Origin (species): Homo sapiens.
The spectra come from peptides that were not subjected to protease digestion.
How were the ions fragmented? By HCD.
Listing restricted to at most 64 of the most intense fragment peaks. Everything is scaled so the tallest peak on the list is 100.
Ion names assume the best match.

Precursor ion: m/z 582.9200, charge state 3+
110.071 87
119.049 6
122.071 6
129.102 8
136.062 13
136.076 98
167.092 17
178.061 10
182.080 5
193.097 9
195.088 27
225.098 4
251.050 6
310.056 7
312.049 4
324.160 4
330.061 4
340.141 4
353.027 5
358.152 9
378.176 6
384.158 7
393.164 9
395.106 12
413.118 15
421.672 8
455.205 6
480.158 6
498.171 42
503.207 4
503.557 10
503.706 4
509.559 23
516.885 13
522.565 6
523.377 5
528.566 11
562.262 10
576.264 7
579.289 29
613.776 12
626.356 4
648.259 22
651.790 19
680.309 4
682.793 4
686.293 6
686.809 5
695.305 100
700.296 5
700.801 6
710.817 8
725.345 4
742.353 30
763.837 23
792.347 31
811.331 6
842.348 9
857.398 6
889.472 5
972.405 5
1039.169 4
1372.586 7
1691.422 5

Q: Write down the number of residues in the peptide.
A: Number of residues: 15.

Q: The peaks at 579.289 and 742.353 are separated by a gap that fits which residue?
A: A difference of 163.064 is observed; it matches tyrosine (Y), residue mass 163.063.

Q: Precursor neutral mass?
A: 1745.738 Da [(m/z − 1.00728) × 3].

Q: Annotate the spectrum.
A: 182.08 y_1 +Y | 579.29 y_5 | 742.35 y_6 +Y | 972.41 y_8 +DD | 651.79 y_11(2+) +SSR | 695.31 y_12(2+) +S | 763.84 y_13(2+) +H | 509.56 y_13(3+) | 792.35 y_14(2+) +G | 528.57 y_14(3+) | 358.15 b_3 +YGH | 503.21 b_9(2+) | 378.18 y_3-17 | 562.26 y_5-17 | 1372.59 y_12-17 | 340.14 b_3-18 | 193.10 a_2 | 167.09 internal GH-28 | 195.09 internal GH | 225.10 internal HS | 110.07 immonium H | 136.08 immonium Y | 503.71 b_9(2+) isotope

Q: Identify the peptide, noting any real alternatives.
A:
1. YGHSSSRDDYPSRGY [0.99]